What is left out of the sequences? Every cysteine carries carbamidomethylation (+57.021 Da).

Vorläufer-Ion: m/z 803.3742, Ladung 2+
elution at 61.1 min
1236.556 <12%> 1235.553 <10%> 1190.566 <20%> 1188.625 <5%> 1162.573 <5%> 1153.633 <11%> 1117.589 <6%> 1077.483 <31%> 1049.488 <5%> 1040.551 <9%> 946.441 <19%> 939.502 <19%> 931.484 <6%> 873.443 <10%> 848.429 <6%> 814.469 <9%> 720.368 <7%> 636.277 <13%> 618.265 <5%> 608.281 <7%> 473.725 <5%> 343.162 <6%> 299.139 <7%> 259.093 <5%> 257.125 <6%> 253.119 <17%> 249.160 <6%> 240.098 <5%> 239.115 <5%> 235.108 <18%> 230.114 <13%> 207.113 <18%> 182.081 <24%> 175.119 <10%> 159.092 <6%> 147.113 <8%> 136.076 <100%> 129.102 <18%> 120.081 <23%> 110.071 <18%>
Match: YYATHPVNMIYAY
Estimated confidence: 0.98
Mods: none | Monoisotopic mass: 1604.7334 Da | Precursor mass error: +0.3 ppm | Share of listed intensity explained: 56% | Bond coverage: 6 of 12 | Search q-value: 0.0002 | Neutral mass: 1604.734 Da | Order taken from the database: Y1-H5, P6-N8
Peak annotations: {"y1 +Y": 182.081, "y2 +A": 253.119, "b5": 636.277, "b8 +PVN": 946.441, "b8++": 473.725, "b9 +M": 1077.483, "b10 +I": 1190.566, "y2-H2O": 235.108, "b5-H2O": 618.265, "a2": 299.139, "a5": 608.281, "a9": 1049.488, "a10": 1162.573, "int. TH": 239.115, "immonium H": 110.071, "immonium Y": 136.076}

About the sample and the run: Peptides were produced with trypsin as the protease. Instrument and fragmentation method: Orbitrap Exploris 480, HCD.